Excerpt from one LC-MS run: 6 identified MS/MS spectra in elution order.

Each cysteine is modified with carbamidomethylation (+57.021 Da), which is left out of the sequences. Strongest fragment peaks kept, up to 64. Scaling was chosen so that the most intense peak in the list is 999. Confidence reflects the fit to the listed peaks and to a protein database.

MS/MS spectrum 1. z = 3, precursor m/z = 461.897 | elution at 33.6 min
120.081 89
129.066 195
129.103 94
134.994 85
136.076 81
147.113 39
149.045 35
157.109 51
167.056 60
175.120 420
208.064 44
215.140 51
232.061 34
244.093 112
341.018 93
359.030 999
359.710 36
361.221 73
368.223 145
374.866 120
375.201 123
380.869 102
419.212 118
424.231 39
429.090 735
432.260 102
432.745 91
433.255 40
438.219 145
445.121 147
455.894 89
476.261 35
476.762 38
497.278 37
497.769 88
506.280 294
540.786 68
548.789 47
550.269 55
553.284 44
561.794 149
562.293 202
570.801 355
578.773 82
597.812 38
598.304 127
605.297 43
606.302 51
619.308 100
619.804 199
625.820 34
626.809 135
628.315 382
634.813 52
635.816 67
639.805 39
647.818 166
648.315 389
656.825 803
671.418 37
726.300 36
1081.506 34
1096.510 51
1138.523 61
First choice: AGDEFETRFRR (prob. 0.99)
Labelled peaks:
120.081 89 imm(F)
129.066 195 b2
129.103 94 unknown
134.994 85 unknown
136.076 81 unknown
147.113 39 unknown
149.045 35 unknown
157.109 51 y1-H2O
167.056 60 unknown
175.120 420 y1
208.064 44 unknown
215.140 51 unknown
232.061 34 unknown
244.093 112 b3
341.018 93 unknown
359.030 999 unknown
359.710 36 y5-NH3 2+
361.221 73 unknown
368.223 145 y5 2+
374.866 120 unknown
375.201 123 unknown
380.869 102 y8 3+
419.212 118 y9 3+
424.231 39 y6-NH3 2+
429.090 735 unknown
432.260 102 unknown
432.745 91 y6 2+
433.255 40 unknown
438.219 145 y10 3+
445.121 147 unknown
455.894 89 precursor-H2O 3+
476.261 35 unknown
476.762 38 unknown
497.278 37 y7-H2O 2+
497.769 88 y7-NH3 2+
506.280 294 y7 2+
540.786 68 unknown
548.789 47 unknown
550.269 55 unknown
553.284 44 unknown
561.794 149 y8-H2O 2+
562.293 202 y8-NH3 2+
570.801 355 y8 2+
578.773 82 unknown
597.812 38 unknown
598.304 127 unknown
605.297 43 unknown
606.302 51 unknown
619.308 100 y9-H2O 2+
619.804 199 y9-NH3 2+
625.820 34 unknown
626.809 135 unknown
628.315 382 y9 2+
634.813 52 unknown
635.816 67 unknown
639.805 39 unknown
647.818 166 y10-H2O 2+
648.315 389 y10-NH3 2+
656.825 803 y10 2+
671.418 37 unknown
726.300 36 unknown
1081.506 34 unknown
1096.510 51 unknown
1138.523 61 unknown

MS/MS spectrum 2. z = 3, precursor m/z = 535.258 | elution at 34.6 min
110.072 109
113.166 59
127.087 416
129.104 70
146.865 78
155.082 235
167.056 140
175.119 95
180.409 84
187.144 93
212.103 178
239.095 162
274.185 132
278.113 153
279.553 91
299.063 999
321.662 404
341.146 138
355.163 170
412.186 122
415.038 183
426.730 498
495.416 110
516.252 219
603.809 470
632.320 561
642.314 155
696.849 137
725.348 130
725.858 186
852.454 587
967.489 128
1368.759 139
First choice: GPGEGPAADPLHQAMR (prob. 0.99)
Labelled peaks:
110.072 109 imm(H)
113.166 59 unknown
127.087 416 a2
129.104 70 unknown
146.865 78 unknown
155.082 235 b2
167.056 140 unknown
175.119 95 y1
180.409 84 unknown
187.144 93 unknown
212.103 178 b3
239.095 162 unknown
274.185 132 unknown
278.113 153 unknown
279.553 91 unknown
299.063 999 unknown
321.662 404 y5 2+
341.146 138 b4
355.163 170 EGPA internal
412.186 122 unknown
415.038 183 unknown
426.730 498 y7 2+
495.416 110 unknown
516.252 219 y15 3+
603.809 470 y11 2+
632.320 561 y12 2+
642.314 155 y5
696.849 137 y13 2+
725.348 130 y14 2+
725.858 186 unknown
852.454 587 y7
967.489 128 y8
1368.759 139 unknown

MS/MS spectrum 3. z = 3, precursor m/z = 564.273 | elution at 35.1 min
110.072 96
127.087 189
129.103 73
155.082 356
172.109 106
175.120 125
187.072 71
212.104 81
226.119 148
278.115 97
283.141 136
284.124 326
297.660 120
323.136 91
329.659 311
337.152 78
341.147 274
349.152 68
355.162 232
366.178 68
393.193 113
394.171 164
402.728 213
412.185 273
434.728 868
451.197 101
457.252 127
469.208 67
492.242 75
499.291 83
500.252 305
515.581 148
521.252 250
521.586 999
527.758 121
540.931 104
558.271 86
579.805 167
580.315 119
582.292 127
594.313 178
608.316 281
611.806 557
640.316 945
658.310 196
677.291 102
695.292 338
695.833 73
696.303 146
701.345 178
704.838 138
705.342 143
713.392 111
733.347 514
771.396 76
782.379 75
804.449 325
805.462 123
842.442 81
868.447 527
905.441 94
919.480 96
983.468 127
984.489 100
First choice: AGPGEGPAADPLHQAM[+15.9949]R (prob. 0.99)
Labelled peaks:
110.072 96 imm(H)
127.087 189 GP-CO internal
129.103 73 unknown
155.082 356 GP internal
172.109 106 unknown
175.120 125 y1
187.072 71 GE internal
212.104 81 GPG internal
226.119 148 b3
278.115 97 unknown
283.141 136 b4
284.124 326 PGE internal
297.660 120 y5-CH4SO 2+
323.136 91 unknown
329.659 311 y5 2+
337.152 78 unknown
341.147 274 GPGE internal
349.152 68 unknown
355.162 232 EGPA internal
366.178 68 unknown
393.193 113 y3
394.171 164 b5-H2O
402.728 213 y7-CH4SO 2+
412.185 273 b5
434.728 868 y7 2+
451.197 101 b6-H2O
457.252 127 y4-CH4SO
469.208 67 b6
492.242 75 y8 2+
499.291 83 unknown
500.252 305 unknown
515.581 148 unknown
521.252 250 y4
521.586 999 y15 3+
527.758 121 y9 2+
540.931 104 unknown
558.271 86 precursor-H2O 3+
579.805 167 y11-CH4SO 2+
580.315 119 unknown
582.292 127 unknown
594.313 178 y5-CH4SO
608.316 281 y12-CH4SO 2+
611.806 557 y11 2+
640.316 945 y12 2+
658.310 196 y5
677.291 102 unknown
695.292 338 unknown
695.833 73 y13-H2O 2+
696.303 146 unknown
701.345 178 y14-CH4SO 2+
704.838 138 y13 2+
705.342 143 y13 2+ iso1
713.392 111 unknown
733.347 514 y14 2+
771.396 76 y6
782.379 75 unknown
804.449 325 y7-CH4SO
805.462 123 unknown
842.442 81 unknown
868.447 527 y7
905.441 94 unknown
919.480 96 y8-CH4SO
983.468 127 y8
984.489 100 unknown

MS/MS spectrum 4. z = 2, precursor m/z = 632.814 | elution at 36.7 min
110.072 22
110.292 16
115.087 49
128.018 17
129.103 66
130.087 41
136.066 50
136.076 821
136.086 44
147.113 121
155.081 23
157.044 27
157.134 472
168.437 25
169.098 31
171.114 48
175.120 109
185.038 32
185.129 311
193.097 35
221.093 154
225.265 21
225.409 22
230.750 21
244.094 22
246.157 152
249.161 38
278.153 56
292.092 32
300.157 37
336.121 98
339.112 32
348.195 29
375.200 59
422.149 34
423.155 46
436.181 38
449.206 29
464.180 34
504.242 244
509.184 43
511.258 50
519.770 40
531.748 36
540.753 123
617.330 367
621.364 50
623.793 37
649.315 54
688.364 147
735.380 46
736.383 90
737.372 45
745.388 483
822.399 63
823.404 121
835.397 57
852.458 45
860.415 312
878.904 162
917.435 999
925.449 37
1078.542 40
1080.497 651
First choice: ALYGDGALEEAR (prob. 0.99)
Labelled peaks:
110.072 22 unknown
110.292 16 unknown
115.087 49 unknown
128.018 17 unknown
129.103 66 unknown
130.087 41 unknown
136.066 50 unknown
136.076 821 imm(Y)
136.086 44 unknown
147.113 121 unknown
155.081 23 unknown
157.044 27 unknown
157.134 472 a2
168.437 25 unknown
169.098 31 unknown
171.114 48 unknown
175.120 109 y1
185.038 32 unknown
185.129 311 b2
193.097 35 YG-CO internal
221.093 154 YG internal
225.265 21 unknown
225.409 22 unknown
230.750 21 unknown
244.094 22 DGA internal
246.157 152 y2
249.161 38 unknown
278.153 56 unknown
292.092 32 unknown
300.157 37 unknown
336.121 98 YGD internal
339.112 32 unknown
348.195 29 b3
375.200 59 y3
422.149 34 unknown
423.155 46 unknown
436.181 38 unknown
449.206 29 LYGD internal
464.180 34 unknown
504.242 244 y4
509.184 43 unknown
511.258 50 unknown
519.770 40 unknown
531.748 36 y10-H2O 2+
540.753 123 y10 2+
617.330 367 y5
621.364 50 unknown
623.793 37 unknown
649.315 54 unknown
688.364 147 y6
735.380 46 unknown
736.383 90 unknown
737.372 45 unknown
745.388 483 y7
822.399 63 unknown
823.404 121 unknown
835.397 57 unknown
852.458 45 unknown
860.415 312 y8
878.904 162 unknown
917.435 999 y9
925.449 37 unknown
1078.542 40 unknown
1080.497 651 y10

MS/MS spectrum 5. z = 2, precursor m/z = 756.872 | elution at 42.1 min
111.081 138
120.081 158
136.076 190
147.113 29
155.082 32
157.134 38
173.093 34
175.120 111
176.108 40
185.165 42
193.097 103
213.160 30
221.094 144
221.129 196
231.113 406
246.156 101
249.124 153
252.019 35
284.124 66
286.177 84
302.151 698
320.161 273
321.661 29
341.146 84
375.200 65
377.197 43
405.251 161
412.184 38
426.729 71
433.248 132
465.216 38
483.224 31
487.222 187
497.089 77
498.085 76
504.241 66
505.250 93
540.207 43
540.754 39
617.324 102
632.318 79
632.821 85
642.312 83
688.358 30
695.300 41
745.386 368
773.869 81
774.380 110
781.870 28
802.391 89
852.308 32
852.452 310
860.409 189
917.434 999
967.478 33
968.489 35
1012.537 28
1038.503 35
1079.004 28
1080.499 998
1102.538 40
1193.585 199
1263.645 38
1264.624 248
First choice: FTALYGDGALEEAR (prob. 0.99)
Labelled peaks:
111.081 138 unknown
120.081 158 imm(F)
136.076 190 imm(Y)
147.113 29 unknown
155.082 32 TA-H2O internal
157.134 38 unknown
173.093 34 TA internal
175.120 111 y1
176.108 40 unknown
185.165 42 unknown
193.097 103 YG-CO internal
213.160 30 unknown
221.094 144 YG internal
221.129 196 a2
231.113 406 b2-H2O
246.156 101 y2
249.124 153 b2
252.019 35 unknown
284.124 66 unknown
286.177 84 TAL internal
302.151 698 b3-H2O
320.161 273 b3
321.661 29 unknown
341.146 84 unknown
375.200 65 y3
377.197 43 unknown
405.251 161 a4
412.184 38 unknown
426.729 71 unknown
433.248 132 b4
465.216 38 unknown
483.224 31 unknown
487.222 187 unknown
497.089 77 unknown
498.085 76 unknown
504.241 66 y4
505.250 93 unknown
540.207 43 unknown
540.754 39 y10 2+
617.324 102 y5
632.318 79 unknown
632.821 85 unknown
642.312 83 unknown
688.358 30 y6
695.300 41 unknown
745.386 368 y7
773.869 81 unknown
774.380 110 unknown
781.870 28 unknown
802.391 89 unknown
852.308 32 unknown
852.452 310 unknown
860.409 189 y8
917.434 999 y9
967.478 33 unknown
968.489 35 unknown
1012.537 28 unknown
1038.503 35 unknown
1079.004 28 unknown
1080.499 998 y10
1102.538 40 unknown
1193.585 199 y11
1263.645 38 unknown
1264.624 248 y12

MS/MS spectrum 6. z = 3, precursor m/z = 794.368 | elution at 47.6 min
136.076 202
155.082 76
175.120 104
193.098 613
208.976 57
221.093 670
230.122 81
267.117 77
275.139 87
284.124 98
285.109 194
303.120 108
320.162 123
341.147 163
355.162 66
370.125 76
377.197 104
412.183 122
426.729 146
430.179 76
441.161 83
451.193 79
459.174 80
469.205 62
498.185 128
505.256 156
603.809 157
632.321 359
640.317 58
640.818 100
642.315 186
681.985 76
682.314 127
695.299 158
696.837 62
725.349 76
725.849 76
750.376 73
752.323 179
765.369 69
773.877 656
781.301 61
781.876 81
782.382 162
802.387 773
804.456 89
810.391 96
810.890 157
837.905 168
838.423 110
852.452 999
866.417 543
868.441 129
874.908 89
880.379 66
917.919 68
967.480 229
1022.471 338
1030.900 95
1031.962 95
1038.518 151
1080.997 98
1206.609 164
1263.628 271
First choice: [+42.0106]-KGYVCGAGPGEGPAADPLHQAMR (prob. 0.85); K[+42.0106]GYVCGAGPGEGPAADPLHQAMR (prob. 0.05)
Labelled peaks for the leading candidate:
136.076 202 imm(Y)
155.082 76 GP internal
175.120 104 y1
193.098 613 GY-CO internal
208.976 57 unknown
221.093 670 GY internal
230.122 81 unknown
267.117 77 unknown
275.139 87 unknown
284.124 98 PGE internal
285.109 194 unknown
303.120 108 unknown
320.162 123 GYV internal
341.147 163 GPGE internal
355.162 66 EGPA internal
370.125 76 unknown
377.197 104 y3
412.183 122 unknown
426.729 146 y7 2+
430.179 76 unknown
441.161 83 unknown
451.193 79 unknown
459.174 80 unknown
469.205 62 unknown
498.185 128 unknown
505.256 156 y4
603.809 157 y11 2+
632.321 359 y12 2+
640.317 58 unknown
640.818 100 unknown
642.315 186 y5
681.985 76 unknown
682.314 127 unknown
695.299 158 unknown
696.837 62 y13 2+
725.349 76 y14 2+
725.849 76 y14 2+ iso1
750.376 73 unknown
752.323 179 unknown
765.369 69 y15-NH3 2+
773.877 656 y15 2+
781.301 61 unknown
781.876 81 unknown
782.382 162 unknown
802.387 773 y16 2+
804.456 89 unknown
810.391 96 unknown
810.890 157 unknown
837.905 168 y17 2+
838.423 110 unknown
852.452 999 y7
866.417 543 y18 2+
868.441 129 unknown
874.908 89 unknown
880.379 66 unknown
917.919 68 unknown
967.480 229 y8
1022.471 338 unknown
1030.900 95 unknown
1031.962 95 unknown
1038.518 151 y9
1080.997 98 unknown
1206.609 164 y11
1263.628 271 y12

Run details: Organism: Homo sapiens. Spectra were acquired by HCD fragmentation.